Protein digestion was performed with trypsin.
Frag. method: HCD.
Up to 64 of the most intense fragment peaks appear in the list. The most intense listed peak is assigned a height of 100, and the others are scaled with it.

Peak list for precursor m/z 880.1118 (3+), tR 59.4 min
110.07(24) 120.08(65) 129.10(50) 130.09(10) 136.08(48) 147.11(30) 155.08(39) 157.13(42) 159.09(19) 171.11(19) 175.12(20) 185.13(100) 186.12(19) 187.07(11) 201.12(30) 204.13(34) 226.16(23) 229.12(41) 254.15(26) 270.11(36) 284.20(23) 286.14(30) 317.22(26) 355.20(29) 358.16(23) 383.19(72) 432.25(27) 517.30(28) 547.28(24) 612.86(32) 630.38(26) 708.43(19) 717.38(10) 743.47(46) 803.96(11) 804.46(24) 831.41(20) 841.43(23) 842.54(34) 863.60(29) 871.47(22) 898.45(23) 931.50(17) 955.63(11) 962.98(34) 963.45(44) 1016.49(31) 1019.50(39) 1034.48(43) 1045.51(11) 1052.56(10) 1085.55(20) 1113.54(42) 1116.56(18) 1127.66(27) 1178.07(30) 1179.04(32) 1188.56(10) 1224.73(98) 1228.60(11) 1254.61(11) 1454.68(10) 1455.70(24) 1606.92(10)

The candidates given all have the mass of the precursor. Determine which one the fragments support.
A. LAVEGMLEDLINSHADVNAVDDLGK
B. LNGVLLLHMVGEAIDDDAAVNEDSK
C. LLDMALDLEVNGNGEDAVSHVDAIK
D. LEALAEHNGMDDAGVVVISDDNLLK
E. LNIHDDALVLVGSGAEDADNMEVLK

Answer A: LAVEGMLEDLINSHADVNAVDDLGK. A count of matched b and y ions gives 17 for A, 1 for B, 2 for C, 2 for D and 2 for E.

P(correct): 99%
Interpreted peaks:
185.13 b2
129.10 y1-H2O
1113.54 y21 2+
157.13 a2
1019.50 y19 2+
204.13 y2
962.98 y18 2+
286.14 int VEG
1178.07 y22 2+
147.11 y1
432.25 y4
317.22 y3
547.28 y5
110.07 immonium H
358.16 int LED
898.45 y17 2+
284.20 b3
831.41 y8
186.12 y2-H2O
1116.56 y11
1254.61 y24-NH3 2+
1045.51 y10
130.09 y1-NH3
717.38 y7
1454.68 y14